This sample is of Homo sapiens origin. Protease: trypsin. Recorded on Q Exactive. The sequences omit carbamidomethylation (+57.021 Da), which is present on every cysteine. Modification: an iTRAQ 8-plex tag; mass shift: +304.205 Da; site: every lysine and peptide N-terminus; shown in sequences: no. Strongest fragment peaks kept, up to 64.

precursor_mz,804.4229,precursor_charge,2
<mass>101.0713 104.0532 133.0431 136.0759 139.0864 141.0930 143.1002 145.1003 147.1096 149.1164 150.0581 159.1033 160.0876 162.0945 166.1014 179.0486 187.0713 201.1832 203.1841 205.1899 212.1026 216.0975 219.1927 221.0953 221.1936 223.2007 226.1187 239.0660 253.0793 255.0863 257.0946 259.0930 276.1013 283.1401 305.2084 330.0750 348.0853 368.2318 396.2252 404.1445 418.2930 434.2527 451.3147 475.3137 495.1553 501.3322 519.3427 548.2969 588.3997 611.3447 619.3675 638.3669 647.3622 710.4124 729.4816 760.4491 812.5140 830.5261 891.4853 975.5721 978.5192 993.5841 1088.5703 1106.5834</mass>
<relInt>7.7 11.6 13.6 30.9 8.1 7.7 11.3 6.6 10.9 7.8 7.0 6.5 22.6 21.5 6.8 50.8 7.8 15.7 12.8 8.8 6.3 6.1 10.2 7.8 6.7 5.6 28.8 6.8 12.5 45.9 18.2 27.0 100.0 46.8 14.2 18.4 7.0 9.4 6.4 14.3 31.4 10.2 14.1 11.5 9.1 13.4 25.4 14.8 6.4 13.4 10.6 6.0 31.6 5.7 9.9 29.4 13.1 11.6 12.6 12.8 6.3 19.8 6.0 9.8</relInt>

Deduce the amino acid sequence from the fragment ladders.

The neutral mass of the precursor (m/z 804.4229, 2+) is 1606.831 Da.

Take a proton (1.007) as the start and read the b series from the N-terminus:
b1 434.2527: +433.2454 = E with the terminal +304.21
b2 548.2969: +114.0442 = N
b3 647.3622: +99.0653 = V
b4 760.4491: +113.0869 = L/I
b5 891.4853: +131.0362 = M
b6 978.5192: +87.0339 = S
b7 1106.5834: +128.0642 = Q
From the final b ion to the whole peptide (MH+ minus water): 483.24 = a stretch that the mass alone does not identify

Together the steps give ENVLMSQ<483.24>, with each open stretch written as its mass. Read L as L or I.

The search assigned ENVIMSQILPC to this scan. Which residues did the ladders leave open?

- ILPC[Carbamidomethyl]: calculated 483.252, observed 483.24
Peptide mass: 1606.837 Da (calculated).

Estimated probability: 99%
Fragment matches: y2 276.1013 | y1 179.0486 | b3 647.3622 | b4 760.4491 | b2 548.2969 | imm(C(cam)) 133.0431 | b5 891.4853 | imm(M) 104.0532 | a3 619.3675 | b1 434.2527 | b7 1106.5834 | imm(Q) 101.0713 | b6 978.5192 | b7-H2O 1088.5703